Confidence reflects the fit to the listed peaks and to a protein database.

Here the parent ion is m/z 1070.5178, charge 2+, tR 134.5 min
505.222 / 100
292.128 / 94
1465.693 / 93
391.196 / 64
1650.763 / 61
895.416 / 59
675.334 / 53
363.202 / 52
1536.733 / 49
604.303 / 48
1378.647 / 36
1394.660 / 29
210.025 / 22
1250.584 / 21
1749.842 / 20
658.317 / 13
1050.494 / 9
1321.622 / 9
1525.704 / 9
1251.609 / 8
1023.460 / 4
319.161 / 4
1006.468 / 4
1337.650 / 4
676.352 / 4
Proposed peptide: AGYVVNASGANLQGYAVGEDGK
Posterior probability: 99%
Mods: none | Calculated monoisotopic mass: 2139.0233 Da | Share of listed intensity explained: 90% | Cleavages seen: 15 of 21 | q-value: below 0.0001 | From protein: Flagellar hook protein FlgE (flgE, Q88ER5) | Residues: 113-134
Peaks accounted for: 505.222 is y5 | 292.128 is b3 | 1465.693 is b15 | 391.196 is b4 | 1650.763 is y17 | 895.416 is y9 | 675.334 is b7 | 363.202 is a4 | 1536.733 is b16 | 604.303 is b6 | 1378.647 is y14 | 1250.584 is y12 | 1749.842 is y18 | 658.317 is b7-NH3 | 1321.622 is y13 | 1023.460 is y10 | 319.161 is y3 | 1006.468 is y20^2

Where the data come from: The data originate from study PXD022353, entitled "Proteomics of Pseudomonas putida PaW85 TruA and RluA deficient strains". Biological source: Pseudomonas putida KT2440. Sample conditions: strain: PaW85 (KT2440 isogenic); material: whole cells; genotype: truA deletion; medium: M9 glucose + casamino acids; time: mid-log phase. Digested with trypsin. Spectra were acquired on LTQ Orbitrap XL.